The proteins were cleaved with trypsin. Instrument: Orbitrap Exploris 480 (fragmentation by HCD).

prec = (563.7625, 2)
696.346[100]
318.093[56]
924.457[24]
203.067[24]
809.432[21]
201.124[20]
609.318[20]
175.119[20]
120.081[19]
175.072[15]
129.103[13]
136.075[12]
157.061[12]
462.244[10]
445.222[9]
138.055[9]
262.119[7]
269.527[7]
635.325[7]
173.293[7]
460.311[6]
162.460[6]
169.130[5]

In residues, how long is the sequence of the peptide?
The peptide has 9 residues.

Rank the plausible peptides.
SDDISFTWR
Chance of being right: 99%

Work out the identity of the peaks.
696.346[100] y(5)
318.093[56] b(3)
924.457[24] y(7)
203.067[24] b(2)
809.432[21] y(6)
201.124[20] IS internal
609.318[20] y(4)
175.119[20] y(1)
120.081[19] immonium F
175.072[15] a(2)
129.103[13] unassigned
136.075[12] unassigned
157.061[12] unassigned
462.244[10] y(3)
445.222[9] y(3)-NH3
138.055[9] unassigned
262.119[7] unassigned
269.527[7] unassigned
635.325[7] unassigned
173.293[7] unassigned
460.311[6] unassigned
162.460[6] unassigned
169.130[5] unassigned